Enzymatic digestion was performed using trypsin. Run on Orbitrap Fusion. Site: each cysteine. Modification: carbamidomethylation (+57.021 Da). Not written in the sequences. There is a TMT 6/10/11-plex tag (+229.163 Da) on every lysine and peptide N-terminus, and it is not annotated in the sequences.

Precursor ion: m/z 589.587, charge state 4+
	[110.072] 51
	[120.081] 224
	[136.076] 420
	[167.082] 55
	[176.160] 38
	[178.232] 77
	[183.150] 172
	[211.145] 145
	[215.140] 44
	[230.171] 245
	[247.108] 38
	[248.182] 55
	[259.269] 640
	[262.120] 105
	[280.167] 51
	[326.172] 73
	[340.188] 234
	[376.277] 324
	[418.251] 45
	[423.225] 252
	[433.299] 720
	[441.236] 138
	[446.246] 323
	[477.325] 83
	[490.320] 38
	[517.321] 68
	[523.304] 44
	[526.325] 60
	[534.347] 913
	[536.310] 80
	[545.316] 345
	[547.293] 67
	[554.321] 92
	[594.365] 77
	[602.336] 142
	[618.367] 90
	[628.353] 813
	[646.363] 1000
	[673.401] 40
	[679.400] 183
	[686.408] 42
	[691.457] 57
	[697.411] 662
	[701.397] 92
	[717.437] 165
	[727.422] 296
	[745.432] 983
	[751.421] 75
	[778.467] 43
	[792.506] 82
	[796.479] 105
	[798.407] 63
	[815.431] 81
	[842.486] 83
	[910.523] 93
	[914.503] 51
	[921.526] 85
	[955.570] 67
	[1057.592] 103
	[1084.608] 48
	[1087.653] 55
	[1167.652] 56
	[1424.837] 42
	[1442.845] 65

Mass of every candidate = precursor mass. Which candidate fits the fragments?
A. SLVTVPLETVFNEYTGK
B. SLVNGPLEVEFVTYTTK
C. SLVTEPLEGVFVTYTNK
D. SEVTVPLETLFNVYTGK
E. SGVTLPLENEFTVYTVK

D, sequence SEVTVPLETLFNVYTGK.

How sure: firm, 99%
Peak labels: 120.081 -> imm(F) | 136.076 -> imm(Y) | 183.150 -> internal-PL-CO | 211.145 -> internal-PL | 215.140 -> internal-TL | 230.171 -> tag ion | 262.120 -> internal-FN | 340.188 -> internal-PLE | 376.277 -> y_1 | 418.251 -> a_2 | 433.299 -> y_2 | 441.236 -> internal-PLET | 446.246 -> b_2 | 517.321 -> a_3 | 534.347 -> y_3 | 545.316 -> b_3 | 554.321 -> internal-PLETL | 618.367 -> a_4 | 628.353 -> b_4-H2O | 646.363 -> b_4 | 679.400 -> y_4-H2O | 697.411 -> y_4 | 717.437 -> a_5 | 727.422 -> b_5-H2O | 745.432 -> b_5 | 778.467 -> y_5-H2O | 796.479 -> y_5 | 842.486 -> b_6 | 910.523 -> y_6 | 955.570 -> b_7 | 1057.592 -> y_7 | 1084.608 -> b_8 | 1167.652 -> b_9-H2O